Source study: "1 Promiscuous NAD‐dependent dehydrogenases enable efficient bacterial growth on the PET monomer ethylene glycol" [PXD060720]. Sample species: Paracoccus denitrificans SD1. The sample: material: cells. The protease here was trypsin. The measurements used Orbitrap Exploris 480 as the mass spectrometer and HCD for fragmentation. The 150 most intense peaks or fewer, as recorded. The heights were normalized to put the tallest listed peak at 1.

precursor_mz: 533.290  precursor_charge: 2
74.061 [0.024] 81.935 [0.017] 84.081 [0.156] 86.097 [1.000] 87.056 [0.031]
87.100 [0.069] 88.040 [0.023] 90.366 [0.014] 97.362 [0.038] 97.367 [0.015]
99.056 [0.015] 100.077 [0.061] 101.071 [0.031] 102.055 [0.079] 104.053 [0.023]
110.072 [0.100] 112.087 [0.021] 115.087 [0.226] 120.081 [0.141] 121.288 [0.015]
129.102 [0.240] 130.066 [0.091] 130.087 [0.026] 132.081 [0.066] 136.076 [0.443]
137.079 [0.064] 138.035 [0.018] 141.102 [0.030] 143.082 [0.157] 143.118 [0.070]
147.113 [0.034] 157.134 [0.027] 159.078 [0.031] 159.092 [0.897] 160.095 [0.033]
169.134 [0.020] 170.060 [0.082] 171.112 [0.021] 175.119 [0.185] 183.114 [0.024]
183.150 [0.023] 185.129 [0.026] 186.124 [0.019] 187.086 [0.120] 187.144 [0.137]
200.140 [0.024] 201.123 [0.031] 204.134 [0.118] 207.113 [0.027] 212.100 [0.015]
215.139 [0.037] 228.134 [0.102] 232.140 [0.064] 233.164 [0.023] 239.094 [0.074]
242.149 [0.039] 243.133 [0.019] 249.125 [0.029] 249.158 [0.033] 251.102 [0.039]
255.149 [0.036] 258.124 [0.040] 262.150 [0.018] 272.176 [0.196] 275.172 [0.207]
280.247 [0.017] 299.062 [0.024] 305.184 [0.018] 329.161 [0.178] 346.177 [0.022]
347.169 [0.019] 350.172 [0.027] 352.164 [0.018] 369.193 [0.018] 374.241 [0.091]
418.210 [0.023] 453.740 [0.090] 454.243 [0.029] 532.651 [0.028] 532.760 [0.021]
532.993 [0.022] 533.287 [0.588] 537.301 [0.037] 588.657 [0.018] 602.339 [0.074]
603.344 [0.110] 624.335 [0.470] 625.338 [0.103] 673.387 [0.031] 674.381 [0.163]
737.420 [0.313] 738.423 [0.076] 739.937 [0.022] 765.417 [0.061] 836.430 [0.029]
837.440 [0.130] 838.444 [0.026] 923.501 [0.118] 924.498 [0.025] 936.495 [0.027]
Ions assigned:
* 147.113 = y1
* 204.134 = y2
* 275.172 = y3
* 374.241 = y4
* 537.301 = y5
* 624.335 = y6
* 737.420 = y7
* 923.501 = y8
* 143.082 = b2
* 329.161 = b3
* 129.102 = y1-H2O
* 130.087 = y1-NH3
* 186.124 = y2-H2O
* 453.740 = y8-NH3^2
* 115.087 = a2
* 533.287 = prec^2
* 143.118 = internal-VA-CO
* 171.112 = internal-VA
* 183.114 = internal-LS-H2O
* 201.123 = internal-LS
* 228.134 = internal-VAG
* 251.102 = internal-SY
* 258.124 = internal-AW
* 350.172 = internal-SYV
* 84.081 = imm(K-NH3)
* 86.097 = imm(L/I)
* 136.076 = imm(Y)
* 159.092 = imm(W)
* 87.100 = imm(L/I) M+1
* 137.079 = imm(Y) M+1
* 160.095 = imm(W) M+1
* 454.243 = y8-NH3^2 M+1
* 625.338 = y6 M+1
* 738.423 = y7 M+1
* 924.498 = y8 M+1
Rank 1: AAWLSYVAGK
Est. probability: 0.99
Other candidates: none in contention
Chemical formula: C51H76N12O13
Theoretical neutral mass: 1064.5655 Da
Share of listed intensity explained: 67%
Bonds covered: 8 of 9
Source protein: Transcriptional regulator, DeoR family (Pden_4174, A1B9P4)
Location: 14-23
Taxon: Paracoccus denitrificans
Observed mass: 1064.565 Da
Order not shown by the fragments: none